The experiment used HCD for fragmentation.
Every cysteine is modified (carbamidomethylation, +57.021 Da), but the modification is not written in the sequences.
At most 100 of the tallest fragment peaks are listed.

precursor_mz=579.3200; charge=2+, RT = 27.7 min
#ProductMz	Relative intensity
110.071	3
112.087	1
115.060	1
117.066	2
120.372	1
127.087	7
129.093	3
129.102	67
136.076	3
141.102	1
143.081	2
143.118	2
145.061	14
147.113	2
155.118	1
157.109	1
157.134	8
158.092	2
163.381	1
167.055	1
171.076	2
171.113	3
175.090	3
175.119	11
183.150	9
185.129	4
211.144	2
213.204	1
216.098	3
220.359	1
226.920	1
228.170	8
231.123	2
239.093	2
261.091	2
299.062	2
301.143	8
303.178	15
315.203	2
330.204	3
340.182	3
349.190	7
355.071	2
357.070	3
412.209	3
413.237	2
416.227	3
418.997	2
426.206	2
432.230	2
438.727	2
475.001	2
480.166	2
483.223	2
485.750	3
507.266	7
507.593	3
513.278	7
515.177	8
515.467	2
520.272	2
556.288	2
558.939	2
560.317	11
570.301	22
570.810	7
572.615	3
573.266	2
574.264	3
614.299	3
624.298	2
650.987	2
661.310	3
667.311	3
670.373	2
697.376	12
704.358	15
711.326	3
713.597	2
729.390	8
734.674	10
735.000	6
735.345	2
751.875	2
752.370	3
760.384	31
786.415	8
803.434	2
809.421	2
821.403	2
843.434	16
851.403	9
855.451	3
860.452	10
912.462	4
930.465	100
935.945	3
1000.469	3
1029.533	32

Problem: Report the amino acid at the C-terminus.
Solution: It is arginine (R).

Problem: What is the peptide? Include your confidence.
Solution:
1. KVSGGPSLEQR (0.99)

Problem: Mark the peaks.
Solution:
- 175.119: y1
- 303.178: y2
- 729.390: y6
- 786.415: y7
- 843.434: y8
- 930.465: y9
- 1029.533: y10
- 228.170: b2
- 315.203: b3
- 855.451: b9
- 157.109: y1-H2O
- 158.092: y1-NH3
- 912.462: y9-H2O
- 211.144: b2-NH3
- 570.810: precursor-NH3(2+)
- 112.087: R-NH3 immonium